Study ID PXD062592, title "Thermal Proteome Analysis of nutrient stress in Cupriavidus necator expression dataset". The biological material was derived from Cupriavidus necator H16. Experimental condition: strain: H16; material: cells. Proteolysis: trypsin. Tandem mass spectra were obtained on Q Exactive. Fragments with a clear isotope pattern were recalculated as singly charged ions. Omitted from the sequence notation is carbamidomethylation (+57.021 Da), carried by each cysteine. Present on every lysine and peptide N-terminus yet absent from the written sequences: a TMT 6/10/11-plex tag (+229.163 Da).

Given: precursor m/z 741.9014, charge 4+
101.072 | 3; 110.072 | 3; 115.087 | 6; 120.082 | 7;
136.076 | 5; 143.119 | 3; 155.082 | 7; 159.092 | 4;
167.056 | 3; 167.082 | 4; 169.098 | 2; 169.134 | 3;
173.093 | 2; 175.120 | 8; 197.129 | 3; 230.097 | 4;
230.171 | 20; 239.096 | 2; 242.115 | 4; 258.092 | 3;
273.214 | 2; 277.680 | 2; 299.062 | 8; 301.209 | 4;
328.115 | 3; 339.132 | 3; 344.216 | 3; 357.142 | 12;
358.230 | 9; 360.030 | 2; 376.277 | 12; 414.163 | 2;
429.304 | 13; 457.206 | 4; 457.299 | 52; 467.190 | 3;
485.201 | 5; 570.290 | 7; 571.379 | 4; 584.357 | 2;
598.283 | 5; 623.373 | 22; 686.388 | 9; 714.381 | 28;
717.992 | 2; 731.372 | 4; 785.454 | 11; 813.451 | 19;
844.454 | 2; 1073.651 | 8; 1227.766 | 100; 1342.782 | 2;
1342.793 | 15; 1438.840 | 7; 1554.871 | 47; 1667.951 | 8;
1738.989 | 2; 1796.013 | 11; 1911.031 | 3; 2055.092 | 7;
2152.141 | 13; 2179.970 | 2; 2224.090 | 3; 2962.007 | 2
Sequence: AGVPCVPGSDGALPDDPKEILATAR (99%)
Precursor error: -0.9 ppm
Backbone bonds with an ion: 14 of 24
Source protein: Biotin carboxylase (accC2, Q0K6X4)
Taxon: Cupriavidus necator
Order not fixed by the main ion series: P4-C5, G8-S9, P14-D15, P17-A24
Ions assigned: 155.082 is internal-PG, 169.134 is internal-VP-CO, 173.093 is internal-AT, 175.120 is y1, 197.129 is internal-VP, 230.097 is internal-PC-CO, 230.171 is cleaved tag, 242.115 is internal-PGS, 258.092 is internal-PC, 273.214 is a1, 301.209 is b1, 328.115 is internal-PDD, 357.142 is internal-PGSD, 358.230 is b2, 414.163 is internal-PGSDG, 429.304 is a3, 457.299 is b3, 485.201 is internal-PGSDGA, 584.357 is internal-PKE, 686.388 is a5, 714.381 is b5, 785.454 is a6, 813.451 is b6, 1227.766 is y9, 1342.793 is y10, 1554.871 is y12, 1667.951 is y13, 1738.989 is y14, 1796.013 is y15, 1911.031 is y16, 2055.092 is y18, 2152.141 is y19